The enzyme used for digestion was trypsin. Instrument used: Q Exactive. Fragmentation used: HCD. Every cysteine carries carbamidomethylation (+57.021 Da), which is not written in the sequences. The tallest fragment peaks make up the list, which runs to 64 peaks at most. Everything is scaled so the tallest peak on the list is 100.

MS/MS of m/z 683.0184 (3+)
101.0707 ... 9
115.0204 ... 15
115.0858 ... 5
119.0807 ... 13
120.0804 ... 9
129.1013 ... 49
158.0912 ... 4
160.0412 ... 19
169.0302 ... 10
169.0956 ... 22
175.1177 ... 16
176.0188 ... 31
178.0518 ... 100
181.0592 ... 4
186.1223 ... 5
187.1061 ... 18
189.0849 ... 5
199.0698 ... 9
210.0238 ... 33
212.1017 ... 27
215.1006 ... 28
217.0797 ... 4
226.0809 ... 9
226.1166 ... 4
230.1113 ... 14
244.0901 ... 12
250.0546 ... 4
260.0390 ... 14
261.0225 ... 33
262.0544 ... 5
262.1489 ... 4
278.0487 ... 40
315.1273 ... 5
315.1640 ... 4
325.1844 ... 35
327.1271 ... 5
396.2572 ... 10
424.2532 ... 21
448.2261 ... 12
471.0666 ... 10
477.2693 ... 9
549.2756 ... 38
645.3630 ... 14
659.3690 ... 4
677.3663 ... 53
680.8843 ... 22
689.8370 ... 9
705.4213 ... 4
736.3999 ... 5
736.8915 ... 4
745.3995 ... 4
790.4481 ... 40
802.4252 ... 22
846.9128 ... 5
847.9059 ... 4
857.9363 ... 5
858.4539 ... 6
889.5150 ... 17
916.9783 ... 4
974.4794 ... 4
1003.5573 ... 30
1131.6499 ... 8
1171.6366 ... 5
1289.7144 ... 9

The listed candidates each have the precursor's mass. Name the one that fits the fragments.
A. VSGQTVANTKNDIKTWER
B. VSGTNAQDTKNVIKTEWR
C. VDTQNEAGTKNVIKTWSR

VDTQNEAGTKNVIKTWSR, option C.

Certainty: confident
Ion assignments:
677.3663	y5
790.4481	y6
549.2756	y4
1003.5573	y8
215.1006	b2
212.1017	internal-AGT-H2O
680.8843	y12²⁺
802.4252	y14²⁺
187.1061	a2
889.5150	y7
175.1177	y1
230.1113	internal-AGT
645.3630	y11²⁺
448.2261	y3
101.0707	imm(Q)
1289.7144	y11
1131.6499	y9
736.3999	y13-H2O²⁺
315.1273	internal-NEA
857.9363	y15-NH3²⁺
262.1489	y2
158.0912	y1-NH3
736.8915	y13-NH3²⁺
745.3995	y13²⁺
916.9783	y16²⁺
974.4794	y17²⁺